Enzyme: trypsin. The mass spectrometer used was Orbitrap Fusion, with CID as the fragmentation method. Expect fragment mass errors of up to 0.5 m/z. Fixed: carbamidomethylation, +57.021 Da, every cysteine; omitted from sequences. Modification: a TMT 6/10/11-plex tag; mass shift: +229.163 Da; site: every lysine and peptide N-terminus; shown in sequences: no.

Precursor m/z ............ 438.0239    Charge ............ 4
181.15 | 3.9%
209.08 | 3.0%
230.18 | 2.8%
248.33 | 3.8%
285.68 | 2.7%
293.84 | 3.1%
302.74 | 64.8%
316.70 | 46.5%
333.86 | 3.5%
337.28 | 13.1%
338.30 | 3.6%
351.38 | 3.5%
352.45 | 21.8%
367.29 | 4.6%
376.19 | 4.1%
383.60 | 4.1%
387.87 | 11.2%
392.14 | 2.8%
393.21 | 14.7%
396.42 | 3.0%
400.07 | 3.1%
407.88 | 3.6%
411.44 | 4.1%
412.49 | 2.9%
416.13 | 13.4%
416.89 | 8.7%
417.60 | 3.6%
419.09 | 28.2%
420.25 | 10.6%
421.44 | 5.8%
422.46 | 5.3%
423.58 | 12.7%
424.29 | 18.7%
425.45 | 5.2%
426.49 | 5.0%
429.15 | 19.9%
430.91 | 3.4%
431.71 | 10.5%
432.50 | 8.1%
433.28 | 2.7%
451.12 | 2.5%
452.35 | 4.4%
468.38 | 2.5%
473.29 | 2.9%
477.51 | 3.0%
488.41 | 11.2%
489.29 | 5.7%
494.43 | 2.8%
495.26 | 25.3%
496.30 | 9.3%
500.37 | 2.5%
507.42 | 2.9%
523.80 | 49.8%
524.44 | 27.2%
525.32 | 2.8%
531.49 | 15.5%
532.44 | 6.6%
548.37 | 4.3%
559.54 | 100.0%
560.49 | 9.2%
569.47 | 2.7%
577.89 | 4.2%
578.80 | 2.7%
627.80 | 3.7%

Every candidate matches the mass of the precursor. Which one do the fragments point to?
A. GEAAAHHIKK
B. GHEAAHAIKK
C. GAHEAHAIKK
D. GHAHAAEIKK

GHAHAAEIKK (D). Number of matched b and y ions: 9 for A, 9 for B, 11 for C and 15 for D.

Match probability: 0.99
Interpreted peaks:
559.54	y_6^2
523.80	y_5^2
316.70	b_4^2
419.09	y_7^3
495.26	b_3
352.45	b_5^2
424.29	b_2
488.41	y_4^2 or y_9^3
387.87	b_6^2
496.30	b_3 M+1
425.45	b_2 M+1
376.19	y_1